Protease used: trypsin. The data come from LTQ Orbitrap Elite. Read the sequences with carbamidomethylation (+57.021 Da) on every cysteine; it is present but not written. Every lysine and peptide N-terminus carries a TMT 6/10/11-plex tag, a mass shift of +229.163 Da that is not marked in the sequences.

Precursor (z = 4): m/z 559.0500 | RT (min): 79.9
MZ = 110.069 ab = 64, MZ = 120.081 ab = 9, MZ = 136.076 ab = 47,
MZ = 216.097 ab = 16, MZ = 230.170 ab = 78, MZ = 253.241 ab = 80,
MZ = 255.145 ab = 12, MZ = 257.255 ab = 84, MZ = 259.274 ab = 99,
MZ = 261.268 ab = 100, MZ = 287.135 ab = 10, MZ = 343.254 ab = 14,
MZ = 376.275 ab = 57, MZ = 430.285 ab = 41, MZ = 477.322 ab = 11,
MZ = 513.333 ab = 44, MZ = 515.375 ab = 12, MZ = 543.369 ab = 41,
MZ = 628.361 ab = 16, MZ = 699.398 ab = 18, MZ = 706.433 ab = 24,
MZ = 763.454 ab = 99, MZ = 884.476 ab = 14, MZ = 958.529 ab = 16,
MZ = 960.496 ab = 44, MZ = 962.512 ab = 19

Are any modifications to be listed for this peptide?
The answer is no.

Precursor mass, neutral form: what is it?
Neutral mass: 2232.171 Da; formula: (m/z − 1.00728) × 4.

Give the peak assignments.
136.08: immonium Y, 216.10: internal SQ, 230.17: intact tag, 287.14: internal SQA, 343.25: b1, 376.28: y1, 430.29: b2, 513.33: y2, 515.38: a3, 543.37: b3, 628.36: y3, 699.40: y4, 706.43: b4, 763.45: b5, 884.48: y6

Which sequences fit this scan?
LSIYGHSQAYGQADHK - secure, 99%

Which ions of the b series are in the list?
b1, b2, b3, b4 and b5.